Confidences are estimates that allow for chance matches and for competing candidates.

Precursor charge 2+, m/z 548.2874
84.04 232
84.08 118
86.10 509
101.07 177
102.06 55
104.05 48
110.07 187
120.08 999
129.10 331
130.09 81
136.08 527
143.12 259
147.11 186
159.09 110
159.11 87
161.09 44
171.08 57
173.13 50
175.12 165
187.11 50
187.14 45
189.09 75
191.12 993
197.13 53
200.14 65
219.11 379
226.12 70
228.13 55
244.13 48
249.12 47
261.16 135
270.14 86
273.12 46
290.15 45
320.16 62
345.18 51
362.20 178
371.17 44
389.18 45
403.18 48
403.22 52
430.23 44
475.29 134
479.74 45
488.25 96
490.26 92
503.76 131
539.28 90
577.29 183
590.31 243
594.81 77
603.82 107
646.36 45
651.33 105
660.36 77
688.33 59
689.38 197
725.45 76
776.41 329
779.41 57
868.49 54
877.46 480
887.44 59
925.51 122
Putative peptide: AFTSVDLTNK
P(correct): 0.99
Modifications: none; Calculated monoisotopic mass: 1094.5608 Da; Precursor mass error: -0.5 ppm; Bond coverage: 8 of 9; Source protein: Acyl-coenzyme A thioesterase 13 (ACOT13, Q9NPJ3); Location: 114-123; Neutral mass: 1094.560 Da
Fragment matches: y1 = 147.11, y2 = 261.16, y3 = 362.20, y4 = 475.29, y5 = 590.31, y6 = 689.38, y7 = 776.41, y8 = 877.46, b2 = 219.11, b3 = 320.16, y1-H2O = 129.10, y1-NH3 = 130.09, y2-NH3 = 244.13, y3-NH3 = 345.18, y8-H2O++ = 430.23, y9-H2O++ = 503.76, b4-H2O = 389.18, b5-H2O = 488.25, a2 = 191.12, parent-H2O++ = 539.28, int(SV-CO) = 159.11, int(TS-CO) = 161.09, int(TS-H2O) = 171.08, int(SV) = 187.11, int(TS) = 189.09, int(FT) = 249.12, int(TSVD) = 403.18, imm K-NH3 = 84.08, imm L/I = 86.10, imm F = 120.08

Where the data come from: In terms of species, the sample is from Homo sapiens. Fragment ions were generated by HCD.